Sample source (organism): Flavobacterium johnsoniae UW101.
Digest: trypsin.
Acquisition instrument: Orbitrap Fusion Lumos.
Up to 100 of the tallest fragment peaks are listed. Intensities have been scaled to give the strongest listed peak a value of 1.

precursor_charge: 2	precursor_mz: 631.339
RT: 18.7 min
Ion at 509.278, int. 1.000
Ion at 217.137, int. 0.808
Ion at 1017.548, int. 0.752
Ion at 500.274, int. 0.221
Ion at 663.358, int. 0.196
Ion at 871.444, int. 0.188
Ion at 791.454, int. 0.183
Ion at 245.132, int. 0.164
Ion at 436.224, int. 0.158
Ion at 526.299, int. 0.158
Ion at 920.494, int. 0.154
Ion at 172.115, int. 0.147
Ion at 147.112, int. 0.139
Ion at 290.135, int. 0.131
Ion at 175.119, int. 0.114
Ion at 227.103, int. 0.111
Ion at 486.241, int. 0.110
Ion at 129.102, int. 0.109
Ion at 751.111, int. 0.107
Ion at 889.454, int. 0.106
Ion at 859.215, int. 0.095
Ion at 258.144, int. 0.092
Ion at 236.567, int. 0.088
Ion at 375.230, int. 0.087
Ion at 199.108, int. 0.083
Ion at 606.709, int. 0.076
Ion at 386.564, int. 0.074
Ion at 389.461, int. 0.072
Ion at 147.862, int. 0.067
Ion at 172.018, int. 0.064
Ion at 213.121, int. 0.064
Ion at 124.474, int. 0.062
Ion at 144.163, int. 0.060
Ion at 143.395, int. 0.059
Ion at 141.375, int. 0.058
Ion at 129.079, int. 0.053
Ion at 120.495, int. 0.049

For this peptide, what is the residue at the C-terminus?
Lysine (K).

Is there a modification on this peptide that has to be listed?
No, none to report.

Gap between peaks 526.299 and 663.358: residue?
Gap 137.059: histidine (H), residue mass 137.059.

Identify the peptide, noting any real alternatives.
MLPEKHHLEK (prob. 0.99)

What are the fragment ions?
129.102 y1-H2O+, 147.112 y1+, 199.108 internal PE-CO, 217.137 a2+, 227.103 internal PE, 245.132 b2+, 258.144 y2-H2O+, 500.274 y8-H2O++, 509.278 y8++, 526.299 y4+, 663.358 y5+, 791.454 y6+, 920.494 y7+, 1017.548 y8+

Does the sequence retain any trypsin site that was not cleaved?
1, on the C-terminal side of K5.